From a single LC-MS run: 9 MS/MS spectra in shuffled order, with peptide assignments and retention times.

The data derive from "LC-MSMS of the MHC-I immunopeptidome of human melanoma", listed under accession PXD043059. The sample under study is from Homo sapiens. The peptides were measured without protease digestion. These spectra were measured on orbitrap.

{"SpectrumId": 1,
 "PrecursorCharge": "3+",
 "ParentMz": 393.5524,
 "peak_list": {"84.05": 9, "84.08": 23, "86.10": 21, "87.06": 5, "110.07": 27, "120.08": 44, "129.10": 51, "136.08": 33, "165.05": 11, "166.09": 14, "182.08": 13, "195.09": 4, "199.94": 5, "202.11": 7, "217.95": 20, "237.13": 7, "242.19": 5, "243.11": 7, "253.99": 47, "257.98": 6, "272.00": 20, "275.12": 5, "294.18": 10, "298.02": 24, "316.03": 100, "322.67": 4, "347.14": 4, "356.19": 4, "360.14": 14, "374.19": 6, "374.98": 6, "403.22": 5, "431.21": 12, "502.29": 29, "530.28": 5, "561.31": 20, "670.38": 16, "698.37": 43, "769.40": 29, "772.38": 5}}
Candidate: VHHGVNQLKF
ID confidence: high, 99%
Also possible: none found
Annotated peaks: 120.08 [imm(F)], 502.29 [a5], 110.07 [imm(H)], 84.08 [imm(K-NH3)], 86.10 [imm(L/I)], 166.09 [y1], 431.21 [b4], 294.18 [y2], 84.05 [imm(Q-NH3)], 237.13 [b2], 374.19 [b3], 530.28 [b5], 772.38 [b7], 403.22 [a4], 87.06 [imm(N)], 322.67 [b6++], 356.19 [b3-H2O]
RT (min): 42.5

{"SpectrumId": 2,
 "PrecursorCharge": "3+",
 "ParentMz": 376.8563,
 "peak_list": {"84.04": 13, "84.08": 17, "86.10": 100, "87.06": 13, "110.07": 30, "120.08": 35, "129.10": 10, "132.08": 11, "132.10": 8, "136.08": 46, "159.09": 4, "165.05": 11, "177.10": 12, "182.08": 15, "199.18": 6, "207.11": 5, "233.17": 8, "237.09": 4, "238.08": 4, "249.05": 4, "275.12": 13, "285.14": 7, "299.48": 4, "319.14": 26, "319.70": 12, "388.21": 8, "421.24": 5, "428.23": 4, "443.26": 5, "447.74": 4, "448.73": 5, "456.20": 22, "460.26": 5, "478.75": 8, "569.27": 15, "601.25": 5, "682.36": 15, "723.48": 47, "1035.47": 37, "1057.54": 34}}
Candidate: NQGFIIHHY
ID confidence: high, 98%
Also possible: none found
Annotated peaks: 86.10 [imm(L/I)], 136.08 [imm(Y)], 120.08 [imm(F)], 110.07 [imm(H)], 319.14 [y2], 456.20 [y3], 682.36 [y5], 569.27 [y4], 182.08 [y1], 275.12 [int. HH], 87.06 [a1], 84.04 [imm(Q-NH3)], 388.21 [int. IHH], 285.14 [y4++]
RT (min): 52.2

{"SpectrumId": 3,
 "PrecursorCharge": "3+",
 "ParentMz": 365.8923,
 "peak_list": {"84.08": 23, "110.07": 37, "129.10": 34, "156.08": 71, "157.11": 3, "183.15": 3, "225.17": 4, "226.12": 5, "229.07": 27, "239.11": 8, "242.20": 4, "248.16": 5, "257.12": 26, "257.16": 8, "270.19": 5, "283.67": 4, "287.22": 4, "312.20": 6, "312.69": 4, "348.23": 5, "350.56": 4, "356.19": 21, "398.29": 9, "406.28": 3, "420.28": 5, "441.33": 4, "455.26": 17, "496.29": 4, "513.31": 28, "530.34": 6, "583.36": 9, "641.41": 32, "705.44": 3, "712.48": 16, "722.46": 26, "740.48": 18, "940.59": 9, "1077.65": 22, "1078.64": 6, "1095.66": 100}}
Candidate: RIKDKVVTH
ID confidence: high, 99%
Also possible: none found
Annotated peaks: 1095.66 [prec], 156.08 [y1], 110.07 [imm(H)], 641.41 [b5], 513.31 [b4], 722.46 [b6-H2O], 257.12 [y2], 84.08 [imm(K-NH3)], 356.19 [y3], 740.48 [b6], 455.26 [y4], 712.48 [a6], 398.29 [b3], 583.36 [y5], 940.59 [b8], 239.11 [y2-H2O], 257.16 [b4++], 312.20 [b5-H2O++], 248.16 [b4-H2O++], 420.28 [b7++], 270.19 [b2], 496.29 [b4-NH3], 312.69 [b5-NH3++], 283.67 [y5-NH3++], 242.20 [a2]
RT (min): 16.9

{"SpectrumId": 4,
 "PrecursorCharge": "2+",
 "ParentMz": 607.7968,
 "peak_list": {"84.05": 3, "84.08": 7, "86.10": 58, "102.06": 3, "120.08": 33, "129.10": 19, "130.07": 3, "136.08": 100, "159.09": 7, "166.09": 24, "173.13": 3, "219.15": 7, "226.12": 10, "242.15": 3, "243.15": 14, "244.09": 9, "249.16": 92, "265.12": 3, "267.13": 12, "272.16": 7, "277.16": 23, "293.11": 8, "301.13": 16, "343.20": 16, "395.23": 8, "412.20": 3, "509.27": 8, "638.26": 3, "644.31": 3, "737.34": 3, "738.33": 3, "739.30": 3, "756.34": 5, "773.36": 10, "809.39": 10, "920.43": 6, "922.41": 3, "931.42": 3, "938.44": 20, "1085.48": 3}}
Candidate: LYENWNKTF
ID confidence: high, 99%
Also possible: none found
Annotated peaks: 136.08 [imm(Y)], 249.16 [a2], 86.10 [imm(L/I)], 120.08 [imm(F)], 166.09 [y1], 277.16 [b2], 938.44 [y7], 301.13 [int. NW], 243.15 [int. NK], 267.13 [y2], 809.39 [y6], 244.09 [int. EN], 293.11 [int. YE], 395.23 [y3], 509.27 [y4], 84.08 [imm(K-NH3)], 159.09 [imm(W)], 920.43 [y7-H2O], 931.42 [b7-NH3], 102.06 [imm(E)], 265.12 [int. YE-CO], 84.05 [imm(E-H2O)]
RT (min): 72.6

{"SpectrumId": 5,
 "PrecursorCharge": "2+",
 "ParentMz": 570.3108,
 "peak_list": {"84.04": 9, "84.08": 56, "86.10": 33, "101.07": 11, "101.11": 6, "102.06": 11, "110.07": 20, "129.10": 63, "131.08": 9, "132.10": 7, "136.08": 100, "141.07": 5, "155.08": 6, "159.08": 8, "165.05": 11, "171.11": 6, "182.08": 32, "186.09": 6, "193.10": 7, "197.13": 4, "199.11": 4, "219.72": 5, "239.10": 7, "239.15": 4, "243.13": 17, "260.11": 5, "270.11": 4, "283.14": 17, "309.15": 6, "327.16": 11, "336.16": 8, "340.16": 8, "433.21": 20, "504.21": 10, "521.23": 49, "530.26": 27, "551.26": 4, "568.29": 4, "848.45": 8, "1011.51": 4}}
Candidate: KYMQKSLEL
ID confidence: high, 99%
Also possible: none found
Annotated peaks: 136.08 [imm(Y)], 84.08 [imm(K-NH3)], 86.10 [imm(L/I)], 243.13 [y2-H2O], 101.07 [imm(Q)], 102.06 [imm(E)], 84.04 [imm(E-H2O)], 848.45 [y7], 132.10 [y1], 101.11 [a1], 1011.51 [y8], 551.26 [b4]
RT (min): 52.1

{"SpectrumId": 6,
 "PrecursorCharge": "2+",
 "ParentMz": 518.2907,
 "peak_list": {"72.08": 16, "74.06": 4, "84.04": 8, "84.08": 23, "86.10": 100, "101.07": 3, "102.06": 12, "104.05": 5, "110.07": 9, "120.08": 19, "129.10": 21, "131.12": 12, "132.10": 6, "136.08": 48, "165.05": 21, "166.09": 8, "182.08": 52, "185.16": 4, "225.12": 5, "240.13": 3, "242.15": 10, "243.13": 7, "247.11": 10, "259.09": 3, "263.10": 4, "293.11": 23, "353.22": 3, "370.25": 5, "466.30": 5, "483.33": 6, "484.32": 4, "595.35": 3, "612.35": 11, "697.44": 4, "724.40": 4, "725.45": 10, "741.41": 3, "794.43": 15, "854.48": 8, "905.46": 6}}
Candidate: LQKLLEEY
ID confidence: high, 99%
Also possible: none found
Annotated peaks: 86.10 [imm(L/I)], 182.08 [y1], 136.08 [imm(Y)], 293.11 [y2-H2O], 84.08 [imm(K-NH3)], 794.43 [y6], 102.06 [imm(E)], 725.45 [b6], 242.15 [b2], 84.04 [imm(E-H2O)], 243.13 [int. LE], 483.33 [b4], 905.46 [y7-NH3], 466.30 [b4-NH3], 225.12 [b2-NH3], 370.25 [b3], 484.32 [int. KLLE], 353.22 [b3-NH3], 259.09 [int. EE], 101.07 [imm(Q)]
RT (min): 65.5

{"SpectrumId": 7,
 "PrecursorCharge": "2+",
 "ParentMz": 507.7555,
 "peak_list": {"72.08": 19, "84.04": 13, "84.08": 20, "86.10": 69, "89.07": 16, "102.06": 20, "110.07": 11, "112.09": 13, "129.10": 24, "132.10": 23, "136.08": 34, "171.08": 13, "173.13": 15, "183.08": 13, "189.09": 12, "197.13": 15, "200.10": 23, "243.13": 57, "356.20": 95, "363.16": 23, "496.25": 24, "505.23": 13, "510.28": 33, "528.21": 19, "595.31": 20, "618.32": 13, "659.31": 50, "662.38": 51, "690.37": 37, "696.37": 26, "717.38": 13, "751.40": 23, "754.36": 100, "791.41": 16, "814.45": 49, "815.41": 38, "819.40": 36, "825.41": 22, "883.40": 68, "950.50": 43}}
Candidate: AQRPGPM(ox)EL
ID confidence: high, 99%
Also possible: none found
Annotated peaks: 754.36 [b7], 356.20 [b3], 86.10 [imm(L/I)], 883.40 [b8], 243.13 [y2-H2O], 659.31 [y6], 815.41 [y7], 690.37 [b7-CH4SO], 819.40 [b8-CH4SO], 510.28 [b5], 751.40 [y7-CH4SO], 132.10 [y1], 200.10 [b2], 102.06 [imm(E)], 595.31 [y6-CH4SO], 528.21 [int. PGPM(ox)E], 112.09 [imm(R-NH3)], 505.23 [y4], 183.08 [b2-NH3], 84.04 [imm(E-H2O)]
RT (min): 42.5

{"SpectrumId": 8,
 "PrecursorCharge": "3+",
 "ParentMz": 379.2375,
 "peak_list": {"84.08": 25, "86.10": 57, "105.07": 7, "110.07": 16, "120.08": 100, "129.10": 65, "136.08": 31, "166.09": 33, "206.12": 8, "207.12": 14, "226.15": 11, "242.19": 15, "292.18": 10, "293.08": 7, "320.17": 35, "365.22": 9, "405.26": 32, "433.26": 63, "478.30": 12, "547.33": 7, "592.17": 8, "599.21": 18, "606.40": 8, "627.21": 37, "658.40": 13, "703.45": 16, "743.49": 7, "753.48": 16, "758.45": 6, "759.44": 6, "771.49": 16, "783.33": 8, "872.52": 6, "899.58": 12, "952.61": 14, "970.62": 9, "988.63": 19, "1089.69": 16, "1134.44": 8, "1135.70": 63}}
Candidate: RYLPKLKAF
ID confidence: high, 99%
Also possible: none found
Annotated peaks: 120.08 [imm(F)], 433.26 [b3], 1135.70 [prec], 86.10 [imm(L/I)], 320.17 [b2], 166.09 [y1], 405.26 [a3], 136.08 [imm(Y)], 84.08 [imm(K-NH3)], 771.49 [b6], 753.48 [b6-H2O], 703.45 [y6], 242.19 [int. KL], 952.61 [b8-H2O], 658.40 [b5], 478.30 [y4], 899.58 [b7], 226.15 [int. PK], 292.18 [a2], 970.62 [b8], 365.22 [y3], 606.40 [y5], 743.49 [a6]
RT (min): 57.6

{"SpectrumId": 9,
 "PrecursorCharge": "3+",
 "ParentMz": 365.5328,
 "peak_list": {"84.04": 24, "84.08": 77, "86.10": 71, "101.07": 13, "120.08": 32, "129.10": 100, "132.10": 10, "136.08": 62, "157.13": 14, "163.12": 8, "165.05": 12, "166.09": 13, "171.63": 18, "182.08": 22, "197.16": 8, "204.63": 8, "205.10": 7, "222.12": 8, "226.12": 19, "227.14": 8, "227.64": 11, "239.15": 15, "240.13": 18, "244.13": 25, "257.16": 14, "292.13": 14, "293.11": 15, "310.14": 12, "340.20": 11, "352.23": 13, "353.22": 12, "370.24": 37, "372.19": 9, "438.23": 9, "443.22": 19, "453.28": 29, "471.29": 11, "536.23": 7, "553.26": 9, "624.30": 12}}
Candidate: KQITADKQY
ID confidence: high, 99%
Also possible: none found
Annotated peaks: 84.08 [imm(K-NH3)], 86.10 [imm(L/I)], 136.08 [imm(Y)], 370.24 [b3], 120.08 [b2-H2O++], 453.28 [b4-H2O], 244.13 [int. DK], 84.04 [imm(Q-NH3)], 182.08 [y1], 443.22 [int. ADKQ], 240.13 [b2-NH3], 293.11 [y2-NH3], 239.15 [b2-H2O], 292.13 [y2-H2O], 257.16 [b2], 352.23 [b3-H2O], 101.07 [imm(Q)], 310.14 [y2], 624.30 [y5], 353.22 [b3-NH3], 471.29 [b4], 227.64 [b4-NH3++], 372.19 [int. DKQ], 553.26 [y4], 438.23 [y3], 227.14 [b4-H2O++], 536.23 [y4-NH3]
RT (min): 25.5